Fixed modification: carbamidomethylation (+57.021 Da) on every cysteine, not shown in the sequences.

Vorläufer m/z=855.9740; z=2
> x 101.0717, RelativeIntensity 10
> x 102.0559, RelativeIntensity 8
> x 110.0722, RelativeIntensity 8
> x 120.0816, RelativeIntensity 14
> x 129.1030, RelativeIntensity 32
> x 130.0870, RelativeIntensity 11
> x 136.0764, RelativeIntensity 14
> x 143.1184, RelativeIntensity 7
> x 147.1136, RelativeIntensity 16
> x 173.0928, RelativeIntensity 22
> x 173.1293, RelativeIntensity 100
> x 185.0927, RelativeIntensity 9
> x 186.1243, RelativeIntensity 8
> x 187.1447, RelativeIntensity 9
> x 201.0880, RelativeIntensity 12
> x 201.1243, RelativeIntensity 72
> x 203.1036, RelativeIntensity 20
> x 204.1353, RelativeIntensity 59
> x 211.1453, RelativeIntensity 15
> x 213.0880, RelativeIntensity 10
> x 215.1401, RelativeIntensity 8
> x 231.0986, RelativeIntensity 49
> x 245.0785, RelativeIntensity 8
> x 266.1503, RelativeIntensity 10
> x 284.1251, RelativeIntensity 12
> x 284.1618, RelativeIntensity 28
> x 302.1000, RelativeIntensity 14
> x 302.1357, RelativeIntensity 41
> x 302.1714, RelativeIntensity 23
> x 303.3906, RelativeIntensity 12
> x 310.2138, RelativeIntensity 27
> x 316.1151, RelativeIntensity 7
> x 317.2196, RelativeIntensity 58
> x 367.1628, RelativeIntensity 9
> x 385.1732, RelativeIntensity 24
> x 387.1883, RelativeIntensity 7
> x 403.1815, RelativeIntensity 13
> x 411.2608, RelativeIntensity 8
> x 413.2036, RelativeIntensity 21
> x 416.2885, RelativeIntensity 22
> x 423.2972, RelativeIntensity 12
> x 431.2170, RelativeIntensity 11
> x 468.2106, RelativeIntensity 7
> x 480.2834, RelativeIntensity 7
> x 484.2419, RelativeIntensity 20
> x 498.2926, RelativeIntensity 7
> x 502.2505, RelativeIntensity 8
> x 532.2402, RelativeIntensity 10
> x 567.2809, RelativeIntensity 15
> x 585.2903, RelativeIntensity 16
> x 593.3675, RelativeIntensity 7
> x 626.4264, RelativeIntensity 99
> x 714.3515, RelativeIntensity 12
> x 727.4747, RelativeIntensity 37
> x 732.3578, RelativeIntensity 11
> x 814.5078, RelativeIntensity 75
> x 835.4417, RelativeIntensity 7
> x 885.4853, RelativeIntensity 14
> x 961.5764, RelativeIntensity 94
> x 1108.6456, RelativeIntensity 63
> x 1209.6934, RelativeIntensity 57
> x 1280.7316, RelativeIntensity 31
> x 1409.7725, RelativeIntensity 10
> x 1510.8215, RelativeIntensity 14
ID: TVTEATFFSTPLVLGK
Match probability: 99%
Elemental formula: C80H127N17O24 | Precursor mass error: +5.5 ppm | From protein: Malate dehydrogenase, mitochondrial (Mdh2, Q9VEB1) | Position in protein: 281-296 | Observed mass: 1709.933 Da | Residues the ladder does not order: T1-V2, P11-L12
Peak annotations:
* 102.0559 = E immonium
* 120.0816 = F immonium
* 129.1030 = y1-H2O
* 130.0870 = y1-NH3
* 147.1136 = y1
* 173.0928 = int. AT
* 173.1293 = a2
* 186.1243 = y2-H2O
* 201.0880 = int. EA
* 201.1243 = b2
* 203.1036 = int. TE-CO
* 204.1353 = y2
* 211.1453 = int. PL
* 213.0880 = int. TE-H2O
* 231.0986 = int. TE
* 284.1251 = int. TEA-H2O
* 284.1618 = b3-H2O
* 302.1357 = int. TEA
* 302.1714 = b3
* 310.2138 = int. PLV
* 317.2196 = y3
* 403.1815 = int. TEAT
* 411.2608 = int. TPLV
* 413.2036 = b4-H2O
* 416.2885 = y4
* 423.2972 = int. PLVL
* 431.2170 = b4
* 484.2419 = b5-H2O
* 502.2505 = b5
* 585.2903 = b6-H2O
* 626.4264 = y6
* 727.4747 = y7
* 732.3578 = b7-H2O
* 814.5078 = y8
* 961.5764 = y9
* 1108.6456 = y10
* 1209.6934 = y11
* 1280.7316 = y12
* 1409.7725 = y13
* 1510.8215 = y14

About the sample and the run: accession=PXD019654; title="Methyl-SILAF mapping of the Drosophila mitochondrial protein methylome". The sample under study is from Drosophila melanogaster. For digestion, trypsin was used. Fragmentation mode: HCD.